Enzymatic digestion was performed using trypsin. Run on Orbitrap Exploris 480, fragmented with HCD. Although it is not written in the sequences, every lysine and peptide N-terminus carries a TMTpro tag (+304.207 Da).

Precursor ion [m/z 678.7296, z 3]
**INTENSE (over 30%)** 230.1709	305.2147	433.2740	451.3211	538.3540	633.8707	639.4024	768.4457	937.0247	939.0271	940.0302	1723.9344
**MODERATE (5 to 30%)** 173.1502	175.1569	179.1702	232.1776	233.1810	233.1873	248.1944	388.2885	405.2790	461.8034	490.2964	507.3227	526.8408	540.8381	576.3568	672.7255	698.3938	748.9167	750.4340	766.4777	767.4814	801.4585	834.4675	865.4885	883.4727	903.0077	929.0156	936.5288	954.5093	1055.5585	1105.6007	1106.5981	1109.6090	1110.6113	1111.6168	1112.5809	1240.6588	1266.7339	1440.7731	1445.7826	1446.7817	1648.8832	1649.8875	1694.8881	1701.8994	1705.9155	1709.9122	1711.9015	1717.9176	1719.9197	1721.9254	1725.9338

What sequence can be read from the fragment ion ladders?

Precursor: m/z 678.7296; charge: 3+; neutral mass: 2033.167 Da.

y ions: C-terminus first, starting mass water plus a proton (19.018):
y1 451.3211: +432.3033 = K(+304.21)
y2 538.3540: +87.0329 = S
y3 639.4024: +101.0484 = T
y4 768.4457: +129.0433 = E
y5 883.4727: +115.0270 = D
y6 954.5093: +71.0366 = A
y7 1055.5585: +101.0492 = T
y8 1112.5809: +57.0224 = G
From the final y ion to the full peptide (MH+): 921.59 = a gap (residues unknown)

b ions read from the N-terminal end; the starting point is a proton (1.007):
b1 433.2740: +432.2667 = Q with the terminal +304.21
b2 490.2964: +57.0224 = G
b? 1266.7339: +776.4375 = a gap (residues unknown)

b 490.2964 plus y 1112.5809 differs from the neutral mass plus two protons by 432.30 = K(+304.21)

The peptide assignment is QGKGTADETSK, for which the calculated mass is 2033.157 Da.

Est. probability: 0.99
Fragment ions: 433.2740 [b1+] | 451.3211 [y1+] | 768.4457 [y4+] | 305.2147 [intact tag] | 633.8707 [b7++] | 538.3540 [y2+] | 639.4024 [y3+] | 883.4727 [y5+] | 801.4585 [y10++] | 1112.5809 [y8+] | 405.2790 [a1+] | 954.5093 [y6+] | 698.3938 [b8++] | 750.4340 [y4-H2O+] | 540.8381 [b5++] | 490.2964 [b2+] | 1266.7339 [b7+] | 1055.5585 [y7+] | 461.8034 [b3++] | 748.9167 [b9++] | 576.3568 [b6++] | 672.7255 [prec-H2O+++]